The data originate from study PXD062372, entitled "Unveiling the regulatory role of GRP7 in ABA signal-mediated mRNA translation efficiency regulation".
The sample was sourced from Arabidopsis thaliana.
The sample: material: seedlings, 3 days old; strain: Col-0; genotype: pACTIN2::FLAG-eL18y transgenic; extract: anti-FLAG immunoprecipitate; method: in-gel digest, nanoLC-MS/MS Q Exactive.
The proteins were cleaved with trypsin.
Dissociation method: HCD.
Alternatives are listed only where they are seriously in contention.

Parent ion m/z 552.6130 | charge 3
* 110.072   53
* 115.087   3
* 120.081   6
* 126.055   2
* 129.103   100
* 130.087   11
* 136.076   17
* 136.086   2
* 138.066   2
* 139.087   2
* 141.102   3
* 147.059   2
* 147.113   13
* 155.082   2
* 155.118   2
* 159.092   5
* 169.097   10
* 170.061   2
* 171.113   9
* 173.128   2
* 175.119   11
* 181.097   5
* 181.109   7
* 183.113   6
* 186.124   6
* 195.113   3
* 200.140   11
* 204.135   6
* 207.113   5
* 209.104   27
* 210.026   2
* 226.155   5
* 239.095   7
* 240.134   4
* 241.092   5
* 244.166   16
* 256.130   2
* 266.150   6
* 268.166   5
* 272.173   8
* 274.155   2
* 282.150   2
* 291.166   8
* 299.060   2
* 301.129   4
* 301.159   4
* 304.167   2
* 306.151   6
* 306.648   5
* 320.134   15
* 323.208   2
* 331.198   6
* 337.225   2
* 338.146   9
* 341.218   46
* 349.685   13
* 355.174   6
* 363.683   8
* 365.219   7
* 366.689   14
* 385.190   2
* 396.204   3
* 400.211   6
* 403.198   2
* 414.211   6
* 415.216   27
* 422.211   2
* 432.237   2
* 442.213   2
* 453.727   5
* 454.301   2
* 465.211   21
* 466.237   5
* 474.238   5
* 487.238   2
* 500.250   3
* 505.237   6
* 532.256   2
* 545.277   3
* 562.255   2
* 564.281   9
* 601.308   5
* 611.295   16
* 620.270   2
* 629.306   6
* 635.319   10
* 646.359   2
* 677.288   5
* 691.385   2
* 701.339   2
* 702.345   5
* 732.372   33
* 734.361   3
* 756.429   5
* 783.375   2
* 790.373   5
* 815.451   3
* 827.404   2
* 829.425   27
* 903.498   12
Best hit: HAEKYPTPPAVC[+71.0371]SGK - 90%
Formula: C73H114N20O22S | Theoretical neutral mass: 1654.8137 Da | Error: +2.1 ppm | Bond coverage: 13 of 14 | Order taken from the database: H1-A2
Fragment annotation:
147.113	y1+
204.135	y2+
291.166	y3+
465.211	y4+
564.281	y5+
635.319	y6+
732.372	y7+
366.689	y7++
829.425	y8+
415.216	y8++
209.104	b2+
338.146	b3+
466.237	b4+
629.306	b5+
363.683	b6++
827.404	b7+
414.211	b7++
129.103	y1-H2O+
130.087	y1-NH3+
186.124	y2-H2O+
320.134	b3-H2O+
611.295	b5-H2O+
306.151	b5-H2O++
355.174	b6-NH3++
453.727	b8-H2O++
181.109	a2+
601.308	a5+
141.102	int PA-CO
169.097	int PA
171.113	int AV
195.113	int PP
266.150	int PPA
268.166	int PAV
365.219	int PPAV
442.213	int PAVC[+71.0371]
110.072	imm(H)
136.076	imm(Y)